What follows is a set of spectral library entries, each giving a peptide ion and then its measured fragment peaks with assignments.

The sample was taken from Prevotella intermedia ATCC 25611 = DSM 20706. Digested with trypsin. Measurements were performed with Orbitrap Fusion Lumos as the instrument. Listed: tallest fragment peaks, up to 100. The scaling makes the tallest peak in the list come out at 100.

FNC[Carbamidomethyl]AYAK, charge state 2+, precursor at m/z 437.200
84.080 5 Imm-K-17
86.096 5
87.055 1 Imm-N
88.039 1
103.054 1
120.080 100 Imm-F
129.102 16 y1-18
130.065 1
130.086 7 y1-17
132.076 2
133.043 3 Imm-C(cam)
136.075 5 Imm-Y
147.113 12 y1
165.102 1
175.086 3
175.119 1
200.139 2 y2-18
201.123 5 y2-17
203.081 1
204.080 3 C[Carbamidomethyl]A-28 internal
207.113 1 AY-28 internal
217.097 12
218.150 12 y2
228.065 1
232.075 7 C[Carbamidomethyl]A internal
234.124 6 a2
235.107 2 AY internal
238.082 2
240.134 2
245.092 4 b2-17
255.109 1
262.118 5 b2
275.081 6 NC[Carbamidomethyl] internal
275.208 3
301.134 1
314.114 2
329.091 5
346.118 8 NC[Carbamidomethyl]A internal
357.156 3
377.128 1
381.213 10 y3
385.150 2
395.138 8 C[Carbamidomethyl]AY internal
422.149 1 b3
452.250 7 y4
466.175 1 C[Carbamidomethyl]AYA internal
492.155 2
503.319 2
509.181 2 NC[Carbamidomethyl]AY internal
612.281 8 y5
616.402 2
632.379 1
646.377 1
709.297 6 y6-17
726.323 8 y6
ID confidence: 0.99